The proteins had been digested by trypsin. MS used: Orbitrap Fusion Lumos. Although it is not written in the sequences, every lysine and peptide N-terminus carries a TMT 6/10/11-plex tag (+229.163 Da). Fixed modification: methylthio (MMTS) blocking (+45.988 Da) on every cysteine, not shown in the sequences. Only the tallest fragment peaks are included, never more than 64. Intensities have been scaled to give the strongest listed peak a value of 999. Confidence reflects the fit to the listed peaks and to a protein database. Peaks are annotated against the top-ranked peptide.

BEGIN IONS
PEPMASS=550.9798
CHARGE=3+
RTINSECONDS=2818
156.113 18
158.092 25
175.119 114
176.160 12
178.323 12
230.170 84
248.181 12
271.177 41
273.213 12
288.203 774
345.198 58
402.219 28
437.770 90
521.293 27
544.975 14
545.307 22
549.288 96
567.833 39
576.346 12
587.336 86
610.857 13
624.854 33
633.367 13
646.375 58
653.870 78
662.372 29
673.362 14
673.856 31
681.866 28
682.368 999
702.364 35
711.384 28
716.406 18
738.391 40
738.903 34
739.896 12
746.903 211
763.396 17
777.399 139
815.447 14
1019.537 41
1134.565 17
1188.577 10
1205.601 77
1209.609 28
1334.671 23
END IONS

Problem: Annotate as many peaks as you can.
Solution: y1 +R (175.119), y2 +L (288.203), y5++ +KND (437.770), y9++ (653.870), b1 +D (345.198), b2 +G (402.219), b3 +F (549.288), b4 +I (662.372), b5 +D (777.399), b6++ +K (567.833), b7++ +N (624.854), b8++ +D (682.368), b9++ +L (738.903), y1-NH3 (158.092), y2-NH3 (271.177), b8-H2O++ (673.362), b8-NH3++ (673.856), a3 (521.293), prec-H2O+++ (544.975), prec-NH3+++ (545.307), int(DKN) (587.336), int(DKND) (702.364), whole tag (230.170)

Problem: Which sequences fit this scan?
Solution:
#1 DGFIDKNDLR - confident

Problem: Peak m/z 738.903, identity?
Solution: The signal at m/z 738.903 is annotated b9++: the first 9 residues (DGFIDKNDL), charge 2+.

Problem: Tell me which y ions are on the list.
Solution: y1, y2, y5 and y9.

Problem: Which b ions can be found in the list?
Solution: b1, b2, b3, b4, b5, b6, b7, b8 and b9.